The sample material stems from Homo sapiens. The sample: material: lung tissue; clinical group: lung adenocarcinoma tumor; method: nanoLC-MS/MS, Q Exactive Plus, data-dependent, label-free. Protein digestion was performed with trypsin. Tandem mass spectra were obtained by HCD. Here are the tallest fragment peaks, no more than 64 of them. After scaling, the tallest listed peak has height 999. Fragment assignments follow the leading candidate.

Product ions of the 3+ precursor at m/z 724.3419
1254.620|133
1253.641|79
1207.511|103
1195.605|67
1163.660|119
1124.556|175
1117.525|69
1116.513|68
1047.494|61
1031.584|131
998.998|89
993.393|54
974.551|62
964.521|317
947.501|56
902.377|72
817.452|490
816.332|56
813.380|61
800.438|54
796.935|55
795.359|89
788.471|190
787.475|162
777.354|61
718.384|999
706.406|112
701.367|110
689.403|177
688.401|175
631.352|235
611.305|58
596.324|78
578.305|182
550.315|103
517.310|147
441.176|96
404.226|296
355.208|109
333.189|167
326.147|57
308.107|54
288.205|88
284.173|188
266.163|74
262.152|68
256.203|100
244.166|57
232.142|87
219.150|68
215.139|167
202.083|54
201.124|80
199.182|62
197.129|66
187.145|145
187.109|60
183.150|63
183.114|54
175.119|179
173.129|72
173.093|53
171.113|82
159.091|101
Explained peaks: 175.119 (y(1)); 232.142 (y(2)); 333.189 (y(3)); 404.226 (y(4)); 517.310 (y(5)); 631.352 (y(6)); 718.384 (y(7)); 817.452 (y(8)); 964.521 (y(9)); 1124.556 (y(10)); 1195.605 (y(11)); 215.139 (b(2)); 813.380 (b(8)); 1207.511 (b(11)); 701.367 (y(7)-NH3); 800.438 (y(8)-NH3); 947.501 (y(9)-NH3); 197.129 (b(2)-H2O); 795.359 (b(8)-H2O); 187.145 (a(2)); 173.093 (AT internal); 187.109 (VS internal); 202.083 (SN internal); 308.107 (C(cam)F internal); 326.147 (PNN internal); 441.176 (PNNN(deam) internal)
First choice: ITPNNN(deam)GTYAC(cam)FVSNLATGR
How sure: fair
Also possible: ITPNN(deam)NGTYAC(cam)FVSNLATGR [speculative]; ITPN(deam)NNGTYAC(cam)FVSNLATGR [speculative]
The fragments leave the site open.
Organism: Homo sapiens